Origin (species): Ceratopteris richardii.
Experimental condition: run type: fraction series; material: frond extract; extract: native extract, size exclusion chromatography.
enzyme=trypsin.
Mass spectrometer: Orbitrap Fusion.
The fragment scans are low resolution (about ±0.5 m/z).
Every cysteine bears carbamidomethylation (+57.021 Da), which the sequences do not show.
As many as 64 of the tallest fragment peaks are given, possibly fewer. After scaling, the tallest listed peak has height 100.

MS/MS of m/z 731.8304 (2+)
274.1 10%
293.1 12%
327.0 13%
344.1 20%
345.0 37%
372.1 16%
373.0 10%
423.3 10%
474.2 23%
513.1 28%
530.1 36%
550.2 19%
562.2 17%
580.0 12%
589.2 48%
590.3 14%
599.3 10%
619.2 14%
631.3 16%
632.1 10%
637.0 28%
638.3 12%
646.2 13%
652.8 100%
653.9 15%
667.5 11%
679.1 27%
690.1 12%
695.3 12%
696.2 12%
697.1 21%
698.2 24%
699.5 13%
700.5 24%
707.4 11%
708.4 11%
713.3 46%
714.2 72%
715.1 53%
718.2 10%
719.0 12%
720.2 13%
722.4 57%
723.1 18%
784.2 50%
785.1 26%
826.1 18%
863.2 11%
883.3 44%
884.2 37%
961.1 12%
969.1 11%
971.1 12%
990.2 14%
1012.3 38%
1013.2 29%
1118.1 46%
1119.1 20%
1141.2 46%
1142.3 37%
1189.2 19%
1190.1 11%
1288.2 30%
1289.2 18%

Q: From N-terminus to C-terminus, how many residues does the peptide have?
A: 12 residues long.

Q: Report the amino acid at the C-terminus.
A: Arginine [R].

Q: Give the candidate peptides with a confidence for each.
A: SAYEEVM(ox)YEAVR 99%

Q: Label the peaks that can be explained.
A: [(652.8, "y10++"), (722.4, "prec-H2O++"), (784.2, "y6"), (1141.2, "y9"), (883.3, "y7"), (1012.3, "y8"), (345.0, "y3"), (1142.3, "y9 isotope"), (1013.2, "y8 isotope"), (637.0, "y5"), (679.1, "b6"), (785.1, "y6 isotope"), (474.2, "y4"), (1189.2, "b10"), (826.1, "b7"), (619.2, "y5-H2O"), (327.0, "y3-H2O"), (580.0, "b5"), (1190.1, "b10 isotope"), (274.1, "y2")]